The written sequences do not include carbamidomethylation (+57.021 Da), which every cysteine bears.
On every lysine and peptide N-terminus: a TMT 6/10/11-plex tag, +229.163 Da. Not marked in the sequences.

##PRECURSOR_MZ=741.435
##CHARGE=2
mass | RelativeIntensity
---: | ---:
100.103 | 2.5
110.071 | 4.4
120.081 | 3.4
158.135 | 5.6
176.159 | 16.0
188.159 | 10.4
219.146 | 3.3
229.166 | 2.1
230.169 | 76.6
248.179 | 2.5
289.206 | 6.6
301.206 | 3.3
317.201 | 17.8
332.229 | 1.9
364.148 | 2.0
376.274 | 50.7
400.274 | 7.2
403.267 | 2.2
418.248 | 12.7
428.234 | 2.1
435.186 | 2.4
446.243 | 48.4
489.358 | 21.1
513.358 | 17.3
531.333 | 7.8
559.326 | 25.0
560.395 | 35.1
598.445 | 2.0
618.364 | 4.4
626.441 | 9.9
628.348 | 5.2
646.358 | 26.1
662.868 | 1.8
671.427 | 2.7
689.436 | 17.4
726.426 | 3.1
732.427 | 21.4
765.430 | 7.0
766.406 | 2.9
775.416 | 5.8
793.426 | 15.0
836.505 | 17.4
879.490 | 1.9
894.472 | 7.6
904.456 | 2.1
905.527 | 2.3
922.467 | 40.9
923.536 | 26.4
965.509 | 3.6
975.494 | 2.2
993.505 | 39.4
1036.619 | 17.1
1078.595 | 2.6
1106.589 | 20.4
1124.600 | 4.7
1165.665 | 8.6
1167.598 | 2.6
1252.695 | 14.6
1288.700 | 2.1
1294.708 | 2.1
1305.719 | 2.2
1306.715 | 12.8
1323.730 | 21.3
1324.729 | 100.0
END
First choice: SELSFEALK
Estimated probability: 0.99
Lower-ranked matches: none close
Modifications: only the fixed ones | Chemical formula: C62[13C]8H114N12[15N]2O20 | Intensity explained: 70% | Bonds covered: 8 of 8 | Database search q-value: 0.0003 | Taxon: Nematostella vectensis | Observed mass: 1480.855 Da | Order not shown by the fragments: none
Identified fragments:
imm. F 120.081
whole tag 230.169
a1 289.206
b1 317.201
int. SFE 364.148
y1 376.274
a2 418.248
b2-H2O 428.234
int. SFEA 435.186
b2 446.243
y2 489.358
a3 531.333
b3 559.326
y3 560.395
a4 618.364
b4-H2O 628.348
b4 646.358
y4-H2O 671.427
y4 689.436
prec-H2O++ 732.427
a5 765.430
b5-H2O 775.416
b5 793.426
y5 836.505
a6 894.472
b6-H2O 904.456
y6-H2O 905.527
b6 922.467
y6 923.536
a7 965.509
b7-H2O 975.494
b7 993.505
y7 1036.619
a8 1078.595
b8 1106.589
y8 1165.665

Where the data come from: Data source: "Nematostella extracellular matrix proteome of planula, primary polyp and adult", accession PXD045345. Species of origin: Nematostella vectensis. Recorded for this sample: material: decellularized mesoglea (extracellular matrix). The peptides result from digestion with trypsin. Instrument of acquisition: Q Exactive.